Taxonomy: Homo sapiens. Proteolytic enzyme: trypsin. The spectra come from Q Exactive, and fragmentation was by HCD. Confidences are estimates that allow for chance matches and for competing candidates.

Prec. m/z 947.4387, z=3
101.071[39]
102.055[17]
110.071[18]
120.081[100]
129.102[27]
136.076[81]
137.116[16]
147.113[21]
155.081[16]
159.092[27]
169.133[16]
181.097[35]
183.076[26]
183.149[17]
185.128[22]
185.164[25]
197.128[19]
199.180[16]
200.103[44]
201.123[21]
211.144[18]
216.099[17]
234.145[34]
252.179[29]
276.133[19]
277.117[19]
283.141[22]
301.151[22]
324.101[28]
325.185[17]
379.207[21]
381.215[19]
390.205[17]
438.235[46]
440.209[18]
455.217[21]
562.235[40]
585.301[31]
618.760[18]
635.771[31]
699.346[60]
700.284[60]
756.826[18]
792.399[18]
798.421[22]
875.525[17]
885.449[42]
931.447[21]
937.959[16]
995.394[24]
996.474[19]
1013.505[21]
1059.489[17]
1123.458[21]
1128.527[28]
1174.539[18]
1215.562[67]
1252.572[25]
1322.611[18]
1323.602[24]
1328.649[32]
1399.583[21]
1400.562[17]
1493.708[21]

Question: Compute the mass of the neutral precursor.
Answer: 2839.294 Da [(m/z − 1.00728) × 3].

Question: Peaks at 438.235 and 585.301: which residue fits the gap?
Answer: It works out to 147.066, which fits phenylalanine (F) (residue mass 147.068).

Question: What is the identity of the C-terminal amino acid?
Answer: The residue is lysine (K).

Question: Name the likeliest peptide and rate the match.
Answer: YC[Carbamidomethyl]M[Oxidation]GDRPVQFEILSDQSVNFGFSK (99%)

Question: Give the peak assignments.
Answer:
  101.071 immonium Q
  102.055 immonium E
  120.081 immonium F
  129.102 y1-H2O
  136.076 immonium Y
  147.113 y1
  169.133 internal-PV-CO
  197.128 internal-PV
  201.123 internal-LS
  216.099 internal-QS
  234.145 y2
  276.133 internal-QF
  277.117 internal-FE
  283.141 internal-SVN-H2O
  301.151 internal-SVN
  324.101 b2
  325.185 internal-PVQ
  381.215 y3
  390.205 internal-FEI
  438.235 y4
  562.235 b9^2
  585.301 y5
  635.771 b10^2
  699.346 y6
  700.284 b11^2
  756.826 b12^2
  798.421 y7
  885.449 y8
  995.394 b8
  996.474 y9-NH3
  1013.505 y9
  1123.458 b9
  1128.527 y10
  1215.562 y11
  1328.649 y12
  1399.583 b11

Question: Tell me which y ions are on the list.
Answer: y1, y2, y3, y4, y5, y6, y7, y8, y9, y10, y11 and y12.

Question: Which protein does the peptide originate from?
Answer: Double-strand break repair protein MRE11 (MRE11, P49959), residues 82 to 105.